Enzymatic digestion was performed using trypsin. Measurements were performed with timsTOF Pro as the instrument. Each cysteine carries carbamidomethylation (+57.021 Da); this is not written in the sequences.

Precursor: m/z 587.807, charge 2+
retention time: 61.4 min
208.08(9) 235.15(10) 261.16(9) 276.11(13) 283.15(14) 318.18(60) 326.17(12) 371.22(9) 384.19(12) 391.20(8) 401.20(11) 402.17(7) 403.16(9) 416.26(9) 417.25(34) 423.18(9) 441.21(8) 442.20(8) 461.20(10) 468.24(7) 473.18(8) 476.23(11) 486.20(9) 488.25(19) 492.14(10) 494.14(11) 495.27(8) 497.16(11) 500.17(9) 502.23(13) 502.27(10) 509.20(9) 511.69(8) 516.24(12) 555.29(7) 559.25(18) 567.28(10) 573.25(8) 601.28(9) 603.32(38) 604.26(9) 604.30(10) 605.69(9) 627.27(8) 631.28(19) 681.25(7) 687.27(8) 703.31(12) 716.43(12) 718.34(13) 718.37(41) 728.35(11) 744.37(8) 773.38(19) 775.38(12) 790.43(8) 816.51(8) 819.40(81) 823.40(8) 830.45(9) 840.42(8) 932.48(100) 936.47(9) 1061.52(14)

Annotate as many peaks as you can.
- 318.18: y3 +GNK
- 417.25: y4 +V
- 603.32: y5 +W
- 819.40: y7 +TD
- 932.48: y8 +L
- 1061.52: y9 +E
- 401.20: y7-18^2
- 403.16: int(TDW)
- 502.23: int(TDWV)

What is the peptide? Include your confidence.
IELTDWVGNK
Probability: 0.99

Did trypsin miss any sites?
The peptide contains none.

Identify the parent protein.
Fibrinogen C-terminal domain-containing protein (GSONMT00014403001, A0A060XZH2, Oncorhynchus mykiss), residues 267 to 276; number of other genes with the same peptide: 3.

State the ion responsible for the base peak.
The ion observed at m/z 932.48 is y8. It represents the last 8 residues (LTDWVGNK), charge 1+.

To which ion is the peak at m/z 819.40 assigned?
At m/z 819.40 the ion is y7, which denotes the last 7 residues (TDWVGNK), charge 1+.